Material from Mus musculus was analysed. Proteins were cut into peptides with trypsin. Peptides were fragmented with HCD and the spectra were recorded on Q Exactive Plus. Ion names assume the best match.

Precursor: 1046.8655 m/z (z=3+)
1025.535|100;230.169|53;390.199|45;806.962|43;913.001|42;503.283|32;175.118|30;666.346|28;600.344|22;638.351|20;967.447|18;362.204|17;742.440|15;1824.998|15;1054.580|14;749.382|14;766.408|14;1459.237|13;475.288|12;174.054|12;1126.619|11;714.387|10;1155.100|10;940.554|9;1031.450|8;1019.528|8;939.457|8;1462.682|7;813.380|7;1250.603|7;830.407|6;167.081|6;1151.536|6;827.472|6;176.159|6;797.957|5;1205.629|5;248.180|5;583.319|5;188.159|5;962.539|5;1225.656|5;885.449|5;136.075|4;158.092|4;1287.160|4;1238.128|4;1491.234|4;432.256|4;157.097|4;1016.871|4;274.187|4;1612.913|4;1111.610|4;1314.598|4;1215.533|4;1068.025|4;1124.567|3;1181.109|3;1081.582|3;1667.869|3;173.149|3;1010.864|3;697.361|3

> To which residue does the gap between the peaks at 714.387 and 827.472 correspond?
The separation is 113.085, consistent with leucine or isoleucine (L/I) at residue mass 113.084.

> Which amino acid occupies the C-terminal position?
R, arginine.

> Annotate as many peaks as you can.
175.12: y1, 274.19: y2, 432.26: y4, 600.34: y6, 714.39: y7, 827.47: y8, 940.55: y9, 1126.62: y11, 742.44: y12 2+, 1612.91: y13, 806.96: y13 2+, 1825.00: y15, 913.00: y15 2+, 962.54: y16 2+, 1054.58: y18 2+, 390.20: b1, 503.28: b2, 666.35: b3, 813.38: b4, 1031.45: b5, 1215.53: b7, 1314.60: b8, 158.09: y1-NH3, 583.32: y6-NH3, 697.36: y7-NH3, 797.96: y13-H2O 2+, 1155.10: y19-NH3 2+, 749.38: b4-CH4SO, 967.45: b5-CH4SO, 1151.54: b7-CH4SO, 1250.60: b8-CH4SO, 1462.68: b10-CH4SO, 362.20: a1, 475.29: a2, 638.35: a3, 1025.54: precursor-CH4SO 3+, 885.45: internal PDEK(+229.16)GE, 136.08: imm Y, 230.17: whole tag

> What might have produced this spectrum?
1. (+229.16)-C(+57.02)LYM(+15.99)W(+31.99)PSVPDEK(+229.16)GELLNPAGTVR: 0.90

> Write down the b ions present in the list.
b1, b2, b3, b4, b5, b7 and b8.

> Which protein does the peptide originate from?
Phosphatidylinositol 4,5-bisphosphate 3-kinase catalytic subunit delta isoform (Pik3cd, O35904), residues 438 to 460 (not unique: other genes encoding it, 1).

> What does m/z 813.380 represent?
The m/z 813.380 peak is b4, meaning the first 4 residues (CLYM), charge 1+.